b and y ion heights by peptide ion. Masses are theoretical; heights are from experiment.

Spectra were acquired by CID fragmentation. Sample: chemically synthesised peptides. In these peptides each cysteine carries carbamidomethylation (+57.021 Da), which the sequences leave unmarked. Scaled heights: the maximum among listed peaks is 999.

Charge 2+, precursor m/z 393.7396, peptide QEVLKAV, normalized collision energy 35
m/z 118.086 intensity 150 label y1
m/z 189.123 intensity 420 label y2
m/z 258.108 intensity 30 label b2
m/z 299.682 intensity 140 label b5(2+)
m/z 317.218 intensity 260 label y3
m/z 335.200 intensity 579 label b6(2+)
m/z 470.261 intensity 370 label b4
m/z 529.371 intensity 40 label y5
m/z 598.356 intensity 779 label b5
m/z 669.393 intensity 999 label b6

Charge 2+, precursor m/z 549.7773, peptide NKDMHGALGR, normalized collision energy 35
m/z 175.119 intensity 81 label y1
m/z 232.140 intensity 54 label y2
m/z 243.145 intensity 162 label b2
m/z 305.675 intensity 54 label y6(2+)
m/z 342.150 intensity 54 label b6(2+)
m/z 345.224 intensity 81 label y3
m/z 358.172 intensity 243 label b3
m/z 371.195 intensity 54 label y7(2+)
m/z 416.262 intensity 135 label y4
m/z 428.708 intensity 135 label y8(2+)
m/z 434.211 intensity 54 label b8(2+)
m/z 462.721 intensity 54 label b9(2+)
m/z 473.283 intensity 594 label y5
m/z 489.213 intensity 243 label b4
m/z 492.756 intensity 405 label y9(2+)
m/z 610.342 intensity 567 label y6
m/z 626.271 intensity 351 label b5
m/z 683.293 intensity 54 label b6
m/z 741.382 intensity 729 label y7
m/z 754.330 intensity 81 label b7
m/z 856.409 intensity 999 label y8
m/z 867.414 intensity 108 label b8
m/z 924.436 intensity 54 label b9

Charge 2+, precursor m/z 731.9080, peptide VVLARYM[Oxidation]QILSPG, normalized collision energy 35
m/z 260.124 intensity 90 label y3
m/z 373.208 intensity 10 label y4
m/z 486.292 intensity 10 label y5
m/z 489.266 intensity 20 label b8(2+)
m/z 539.366 intensity 30 label b5
m/z 545.807 intensity 60 label b9(2+)
m/z 576.298 intensity 10 label y10(2+)
m/z 602.350 intensity 100 label b10(2+)
m/z 614.351 intensity 80 label y6
m/z 632.840 intensity 10 label y11(2+)
m/z 645.866 intensity 699 label b11(2+)
m/z 682.374 intensity 20 label y12(2+)
m/z 694.392 intensity 260 label b12(2+)
m/z 702.430 intensity 30 label b6
m/z 1090.608 intensity 40 label b9
m/z 1203.692 intensity 290 label b10
m/z 1290.724 intensity 999 label b11

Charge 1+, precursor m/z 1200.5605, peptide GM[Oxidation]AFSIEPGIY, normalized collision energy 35
m/z 449.239 intensity 130 label y4
m/z 578.282 intensity 100 label y5
m/z 623.286 intensity 30 label b6
m/z 691.366 intensity 20 label y6
m/z 752.328 intensity 280 label b7
m/z 778.398 intensity 20 label y7
m/z 849.381 intensity 20 label b8
m/z 906.403 intensity 60 label b9
m/z 925.467 intensity 20 label y8
m/z 996.504 intensity 20 label y9
m/z 1019.487 intensity 999 label b10

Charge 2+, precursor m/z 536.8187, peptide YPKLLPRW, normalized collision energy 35
m/z 205.097 intensity 50 label y1
m/z 261.123 intensity 60 label b2
m/z 286.171 intensity 20 label y4(2+)
m/z 389.218 intensity 80 label b3
m/z 406.761 intensity 999 label y6(2+)
m/z 434.774 intensity 90 label b7(2+)
m/z 455.287 intensity 400 label y7(2+)
m/z 458.251 intensity 200 label y3
m/z 502.302 intensity 140 label b4
m/z 571.335 intensity 330 label y4
m/z 615.386 intensity 80 label b5
m/z 684.419 intensity 350 label y5
m/z 812.514 intensity 130 label y6
m/z 868.540 intensity 40 label b7

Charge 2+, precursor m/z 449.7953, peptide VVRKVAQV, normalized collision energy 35
m/z 199.144 intensity 60 label b2
m/z 246.145 intensity 40 label y2
m/z 317.182 intensity 40 label y3
m/z 327.227 intensity 20 label b6(2+)
m/z 350.727 intensity 20 label y6(2+)
m/z 355.245 intensity 70 label b3
m/z 391.256 intensity 130 label b7(2+)
m/z 400.261 intensity 999 label y7(2+)
m/z 416.250 intensity 20 label y4
m/z 483.340 intensity 60 label b4
m/z 544.345 intensity 40 label y5
m/z 582.409 intensity 190 label b5
m/z 653.446 intensity 210 label b6
m/z 700.446 intensity 60 label y6
m/z 781.504 intensity 10 label b7
m/z 799.515 intensity 20 label y7

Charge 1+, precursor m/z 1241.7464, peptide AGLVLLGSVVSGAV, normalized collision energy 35
m/z 454.302 intensity 30 label b5
m/z 567.386 intensity 60 label b6
m/z 618.346 intensity 20 label y7
m/z 624.408 intensity 40 label b7
m/z 675.367 intensity 100 label y8
m/z 711.440 intensity 80 label b8
m/z 788.451 intensity 90 label y9
m/z 810.508 intensity 230 label b9
m/z 901.535 intensity 90 label y10
m/z 909.577 intensity 330 label b10
m/z 996.609 intensity 480 label b11
m/z 1000.604 intensity 20 label y11
m/z 1053.630 intensity 180 label b12
m/z 1124.667 intensity 999 label b13
m/z 1170.709 intensity 30 label y13

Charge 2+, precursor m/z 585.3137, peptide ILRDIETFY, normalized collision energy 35
m/z 182.081 intensity 292 label y1
m/z 329.150 intensity 414 label y2
m/z 383.277 intensity 73 label b3
m/z 421.243 intensity 219 label b7(2+)
m/z 430.197 intensity 195 label y3
m/z 472.230 intensity 195 label y7(2+)
m/z 494.777 intensity 755 label b8(2+)
m/z 498.303 intensity 49 label b4
m/z 528.772 intensity 24 label y8(2+)
m/z 559.240 intensity 244 label y4
m/z 611.388 intensity 317 label b5
m/z 672.324 intensity 49 label y5
m/z 740.430 intensity 366 label b6
m/z 787.351 intensity 49 label y6
m/z 841.478 intensity 731 label b7
m/z 988.546 intensity 999 label b8